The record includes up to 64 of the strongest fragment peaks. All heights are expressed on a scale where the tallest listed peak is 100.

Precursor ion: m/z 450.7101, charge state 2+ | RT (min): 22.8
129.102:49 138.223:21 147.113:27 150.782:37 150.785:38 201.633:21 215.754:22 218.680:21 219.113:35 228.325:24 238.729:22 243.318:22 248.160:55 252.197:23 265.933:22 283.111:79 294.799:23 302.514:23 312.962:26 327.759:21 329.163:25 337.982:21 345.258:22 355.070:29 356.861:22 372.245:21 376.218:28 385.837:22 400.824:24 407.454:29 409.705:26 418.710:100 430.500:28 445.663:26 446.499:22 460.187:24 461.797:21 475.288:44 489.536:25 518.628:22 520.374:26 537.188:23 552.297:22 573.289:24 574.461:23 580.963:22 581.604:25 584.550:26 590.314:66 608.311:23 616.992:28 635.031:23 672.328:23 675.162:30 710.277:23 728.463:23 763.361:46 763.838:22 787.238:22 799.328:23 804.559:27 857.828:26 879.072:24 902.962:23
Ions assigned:
* 147.11 = y1
* 248.16 = y2
* 376.22 = y3
* 475.29 = y4
* 590.31 = y5
* 129.10 = y1-H2O
* 573.29 = y5-NH3
* 283.11 = a2
* 418.71 = prec-CH4SO++
What it could be:
  M[Oxidation]YDVQTK 0.99
Mods: oxidation on M1 | Monoisotopic mass: 899.4059 Da | Share of listed intensity explained: 26% | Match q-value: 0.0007 | Protein match: Large ribosomal subunit protein uL23c (CHLRE_06g282500v5, A8J239) | Location: 107-113 | Organism: Chlamydomonas reinhardtii | Observed mass: 899.406 Da | Residues whose order the peaks leave open: M1-Y2

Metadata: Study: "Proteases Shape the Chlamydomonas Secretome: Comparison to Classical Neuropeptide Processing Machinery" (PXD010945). Taxonomy: Chlamydomonas reinhardtii. Digestion of the proteins employed trypsin. What were the spectra measured on? Orbitrap Fusion.